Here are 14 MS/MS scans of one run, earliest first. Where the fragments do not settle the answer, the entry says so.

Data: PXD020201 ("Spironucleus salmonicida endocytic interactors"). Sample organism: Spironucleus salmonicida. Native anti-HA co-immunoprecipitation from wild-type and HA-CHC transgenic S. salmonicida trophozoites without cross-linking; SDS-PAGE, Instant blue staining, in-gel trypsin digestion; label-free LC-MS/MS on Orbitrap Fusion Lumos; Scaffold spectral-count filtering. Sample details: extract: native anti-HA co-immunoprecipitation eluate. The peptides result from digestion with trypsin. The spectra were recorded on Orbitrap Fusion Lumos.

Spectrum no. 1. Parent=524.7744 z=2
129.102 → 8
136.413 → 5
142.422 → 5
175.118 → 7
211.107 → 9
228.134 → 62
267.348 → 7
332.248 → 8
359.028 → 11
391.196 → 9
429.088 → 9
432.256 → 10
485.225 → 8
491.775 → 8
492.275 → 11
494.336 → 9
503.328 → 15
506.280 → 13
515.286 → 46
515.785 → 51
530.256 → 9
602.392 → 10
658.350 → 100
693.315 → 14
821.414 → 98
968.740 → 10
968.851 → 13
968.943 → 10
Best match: VQYPEERK
Posterior probability: 0.55
Annotated peaks: y5 = 658.350 | y6 = 821.414 | b2 = 228.134 | y3 = 432.256 | b2-NH3 = 211.107 | b3 = 391.196 | y1-H2O = 129.102

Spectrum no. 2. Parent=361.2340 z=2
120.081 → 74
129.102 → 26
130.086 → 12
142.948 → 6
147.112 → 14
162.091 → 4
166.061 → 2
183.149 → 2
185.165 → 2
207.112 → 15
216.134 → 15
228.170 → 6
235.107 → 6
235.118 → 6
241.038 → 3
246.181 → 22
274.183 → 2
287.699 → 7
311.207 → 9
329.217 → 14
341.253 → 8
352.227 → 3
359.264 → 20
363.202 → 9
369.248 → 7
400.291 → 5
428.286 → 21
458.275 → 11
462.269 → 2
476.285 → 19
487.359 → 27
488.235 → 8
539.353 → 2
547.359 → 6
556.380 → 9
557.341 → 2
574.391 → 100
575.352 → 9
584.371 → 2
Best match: no confident match

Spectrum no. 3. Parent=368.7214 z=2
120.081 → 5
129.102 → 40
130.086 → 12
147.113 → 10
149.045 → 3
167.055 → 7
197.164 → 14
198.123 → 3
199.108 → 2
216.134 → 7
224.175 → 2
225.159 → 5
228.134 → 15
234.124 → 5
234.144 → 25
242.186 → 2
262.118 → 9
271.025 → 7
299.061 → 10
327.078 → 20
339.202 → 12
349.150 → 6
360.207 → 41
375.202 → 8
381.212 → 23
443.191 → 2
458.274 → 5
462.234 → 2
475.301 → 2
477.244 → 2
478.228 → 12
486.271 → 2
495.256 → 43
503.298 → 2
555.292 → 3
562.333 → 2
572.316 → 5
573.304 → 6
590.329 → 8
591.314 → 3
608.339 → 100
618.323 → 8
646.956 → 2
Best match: no reliable match

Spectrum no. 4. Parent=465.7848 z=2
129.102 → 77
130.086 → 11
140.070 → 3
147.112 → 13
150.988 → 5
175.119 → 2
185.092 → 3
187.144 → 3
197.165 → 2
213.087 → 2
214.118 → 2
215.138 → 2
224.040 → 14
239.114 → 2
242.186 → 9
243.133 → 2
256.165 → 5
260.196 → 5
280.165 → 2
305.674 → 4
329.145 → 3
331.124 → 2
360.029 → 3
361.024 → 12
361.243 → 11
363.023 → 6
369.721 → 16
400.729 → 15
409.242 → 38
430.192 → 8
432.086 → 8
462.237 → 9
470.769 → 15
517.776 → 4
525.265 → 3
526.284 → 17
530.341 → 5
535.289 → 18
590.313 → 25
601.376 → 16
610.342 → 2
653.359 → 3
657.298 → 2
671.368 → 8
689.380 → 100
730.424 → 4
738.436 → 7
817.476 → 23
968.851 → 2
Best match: IKVNDTIK
Posterior probability: 0.95
Modifications: none | Precursor mass error: +0.5 ppm | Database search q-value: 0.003 | Protein match: 40S ribosomal protein S4 (SS50377_14455, V6LN06) | Species: Spironucleus salmonicida
Annotated peaks: y6 = 689.380 | y1-H2O = 129.102 | y7^2 = 409.242 | y5 = 590.313 | y7 = 817.476 | y7-NH3^2 = 400.729 | y1 = 147.112 | y3 = 361.243 | y1-NH3 = 130.086 | b2 = 242.186 | b6 = 671.368 | int(VNDT) = 430.192 | y2 = 260.196 | b6-H2O = 653.359 | int(VND) = 329.145 | int(TI-CO) = 187.144 | int(NDT) = 331.124 | int(TI) = 215.138 | int(VN) = 214.118

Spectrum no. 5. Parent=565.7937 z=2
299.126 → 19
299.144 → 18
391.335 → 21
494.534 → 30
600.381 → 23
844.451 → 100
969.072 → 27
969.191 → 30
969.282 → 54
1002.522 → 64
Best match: GAGTDEQAIIR
Posterior probability: 0.90
Modifications: none | Precursor mass error: +0.1 ppm | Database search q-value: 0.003 | Protein match: Annexin 1 (SS50377_18313, V6LC14) | Species: Spironucleus salmonicida
Annotated peaks: y7 = 844.451 | y9 = 1002.522 | y5 = 600.381

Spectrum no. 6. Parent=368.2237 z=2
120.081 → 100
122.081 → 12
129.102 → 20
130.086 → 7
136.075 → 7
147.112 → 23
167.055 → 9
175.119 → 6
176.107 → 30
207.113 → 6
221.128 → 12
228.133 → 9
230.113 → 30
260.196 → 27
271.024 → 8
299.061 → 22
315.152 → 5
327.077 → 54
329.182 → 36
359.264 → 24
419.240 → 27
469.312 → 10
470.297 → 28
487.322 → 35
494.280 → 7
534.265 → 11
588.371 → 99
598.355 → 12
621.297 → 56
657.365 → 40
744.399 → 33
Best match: unassigned

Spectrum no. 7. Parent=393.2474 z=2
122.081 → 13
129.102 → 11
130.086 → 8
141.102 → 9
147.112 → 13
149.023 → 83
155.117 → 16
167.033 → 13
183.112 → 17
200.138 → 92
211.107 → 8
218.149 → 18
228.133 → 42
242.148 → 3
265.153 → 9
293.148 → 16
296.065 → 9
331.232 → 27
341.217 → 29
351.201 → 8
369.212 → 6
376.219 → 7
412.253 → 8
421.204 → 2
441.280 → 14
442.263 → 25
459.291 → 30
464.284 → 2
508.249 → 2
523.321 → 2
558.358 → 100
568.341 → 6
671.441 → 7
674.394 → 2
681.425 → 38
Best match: NIVQLAK
Posterior probability: 0.98
Modifications: none | Precursor mass error: -0.6 ppm | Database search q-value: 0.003 | Protein match: NAD dependent epimerase/dehydratase (SS50377_19097, V6LCI0) | Species: Spironucleus salmonicida
Annotated peaks: y5 = 558.358 | a2 = 200.138 | b2 = 228.133 | y4 = 459.291 | int(IVQ) = 341.217 | y3 = 331.232 | y4-NH3 = 442.263 | y2 = 218.149 | y4-H2O = 441.280 | y1 = 147.112 | y1-H2O = 129.102 | b2-NH3 = 211.107 | int(VQLA) = 412.253 | y1-NH3 = 130.086 | y6 = 671.441 | b5 = 568.341 | int(QL) = 242.148

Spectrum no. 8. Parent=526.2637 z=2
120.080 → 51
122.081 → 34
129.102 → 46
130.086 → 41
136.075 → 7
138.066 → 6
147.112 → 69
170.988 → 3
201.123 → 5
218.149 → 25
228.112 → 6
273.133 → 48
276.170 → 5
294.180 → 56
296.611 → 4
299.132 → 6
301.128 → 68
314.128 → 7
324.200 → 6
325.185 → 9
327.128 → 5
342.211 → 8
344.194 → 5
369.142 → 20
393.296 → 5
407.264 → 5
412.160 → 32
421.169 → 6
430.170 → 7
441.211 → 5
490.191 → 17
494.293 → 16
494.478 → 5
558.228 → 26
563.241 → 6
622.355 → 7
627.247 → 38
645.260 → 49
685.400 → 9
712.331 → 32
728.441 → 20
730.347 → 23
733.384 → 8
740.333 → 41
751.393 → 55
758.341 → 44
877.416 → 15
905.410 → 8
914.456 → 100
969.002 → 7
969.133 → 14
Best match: HYEQSLFK
Posterior probability: 0.99
Modifications: none | Precursor mass error: -0.6 ppm | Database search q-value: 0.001 | Protein match: Ribosomal protein S3a (SS50377_11119, V6M581) | Species: Spironucleus salmonicida
Annotated peaks: y7 = 914.456 | y1 = 147.112 | b2 = 301.128 | y2 = 294.180 | y6 = 751.393 | imm(F) = 120.080 | b5 = 645.260 | a2 = 273.133 | y1-H2O = 129.102 | b6 = 758.341 | b6-H2O = 740.333 | y1-NH3 = 130.086 | b5-H2O = 627.247 | b3-H2O = 412.160 | b4 = 558.228 | a6 = 730.347 | y4 = 494.293 | a7 = 877.416 | b7 = 905.410 | y6-H2O = 733.384 | y5 = 622.355 | b5-H2O^2 = 314.128 | imm(Y) = 136.075 | b3 = 430.170 | int(YEQ) = 421.169 | y2-H2O = 276.170 | y3 = 407.264 | int(SL) = 201.123

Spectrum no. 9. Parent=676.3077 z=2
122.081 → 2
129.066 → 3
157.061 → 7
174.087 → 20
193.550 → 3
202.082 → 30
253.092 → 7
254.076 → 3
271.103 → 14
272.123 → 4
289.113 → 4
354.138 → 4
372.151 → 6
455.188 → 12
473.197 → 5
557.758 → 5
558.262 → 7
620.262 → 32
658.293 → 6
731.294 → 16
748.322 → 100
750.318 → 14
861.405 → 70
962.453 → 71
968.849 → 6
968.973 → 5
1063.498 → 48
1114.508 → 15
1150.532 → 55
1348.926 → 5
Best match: unidentified

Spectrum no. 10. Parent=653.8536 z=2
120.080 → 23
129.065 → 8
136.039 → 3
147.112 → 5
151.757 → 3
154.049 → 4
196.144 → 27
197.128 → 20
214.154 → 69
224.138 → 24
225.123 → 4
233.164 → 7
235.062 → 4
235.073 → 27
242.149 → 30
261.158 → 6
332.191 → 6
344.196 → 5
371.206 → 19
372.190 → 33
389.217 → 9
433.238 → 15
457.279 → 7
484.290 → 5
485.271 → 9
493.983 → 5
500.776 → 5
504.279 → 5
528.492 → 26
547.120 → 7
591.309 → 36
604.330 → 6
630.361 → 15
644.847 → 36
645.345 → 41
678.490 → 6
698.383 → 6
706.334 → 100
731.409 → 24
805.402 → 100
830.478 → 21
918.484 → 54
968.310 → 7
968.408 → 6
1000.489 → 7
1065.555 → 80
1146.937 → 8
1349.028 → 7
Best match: QIFLVDSATNAK
Posterior probability: 0.99
Modifications: none | Precursor mass error: -0.2 ppm | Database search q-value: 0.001 | Protein match: Ribosomal protein L3 (SS50377_14282, V6LM36) | Species: Spironucleus salmonicida
Annotated peaks: y8 = 805.402 | y7 = 706.334 | y10 = 1065.555 | a2 = 214.154 | y9 = 918.484 | precursor-H2O^2+i = 645.345 | y6 = 591.309 | precursor-H2O^2 = 644.847 | b3-NH3 = 372.190 | b2 = 242.149 | b2-H2O = 224.138 | imm(F) = 120.080 | b3-H2O = 371.206 | y4 = 433.238 | b3 = 389.217 | b4-NH3 = 485.271 | int(IF-CO) = 233.164 | b6-H2O = 698.383 | int(IF) = 261.158 | y3 = 332.191 | b4-H2O = 484.290 | y5 = 504.279 | y1 = 147.112 | b2-NH3 = 225.123

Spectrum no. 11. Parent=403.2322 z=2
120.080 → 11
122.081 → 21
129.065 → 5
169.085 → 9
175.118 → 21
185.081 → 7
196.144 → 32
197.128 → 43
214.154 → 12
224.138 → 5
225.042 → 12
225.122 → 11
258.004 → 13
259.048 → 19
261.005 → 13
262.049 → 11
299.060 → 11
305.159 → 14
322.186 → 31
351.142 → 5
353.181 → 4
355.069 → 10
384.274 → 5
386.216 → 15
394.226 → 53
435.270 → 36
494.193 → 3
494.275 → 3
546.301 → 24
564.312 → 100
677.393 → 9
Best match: AGLLEFR
Posterior probability: 0.55
Competing matches: AGLELFR, probability 0.10
Two adjacent residues could be the other way round.
Annotated peaks (first sequence): y4 = 564.312 | precursor-H2O^2 = 394.226 | y2 = 322.186 | y4-H2O = 546.301 | y1 = 175.118 | y2-NH3 = 305.159 | a3 = 214.154 | imm(F) = 120.080 | y5 = 677.393 | b2 = 129.065 | b3-H2O = 224.138

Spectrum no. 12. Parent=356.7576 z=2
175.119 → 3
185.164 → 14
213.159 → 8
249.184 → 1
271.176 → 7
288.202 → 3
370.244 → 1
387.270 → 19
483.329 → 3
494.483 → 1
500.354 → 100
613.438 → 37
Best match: unidentified

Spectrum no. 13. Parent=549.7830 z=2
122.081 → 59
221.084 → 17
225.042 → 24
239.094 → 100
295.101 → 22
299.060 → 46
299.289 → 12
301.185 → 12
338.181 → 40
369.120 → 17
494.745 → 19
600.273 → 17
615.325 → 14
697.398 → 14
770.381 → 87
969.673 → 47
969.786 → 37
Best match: TGGIGIFDYR
Posterior probability: 0.85
Modifications: none | Precursor mass error: +0.8 ppm | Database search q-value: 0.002 | Protein match: Uncharacterized protein (SS50377_13057, V6M155) | Species: Spironucleus salmonicida
Annotated peaks: y6 = 770.381 | y2 = 338.181 | y4 = 600.273

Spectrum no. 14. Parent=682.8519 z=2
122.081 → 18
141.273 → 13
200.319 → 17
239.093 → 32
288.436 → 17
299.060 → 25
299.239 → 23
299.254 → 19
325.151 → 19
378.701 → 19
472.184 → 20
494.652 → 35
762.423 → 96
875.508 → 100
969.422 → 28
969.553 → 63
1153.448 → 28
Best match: EVNM[Oxidation]INAAALFR
Posterior probability: 0.60
Annotated peaks: y8 = 875.508 | y7 = 762.423 | b4-H2O = 472.184 | b3-H2O = 325.151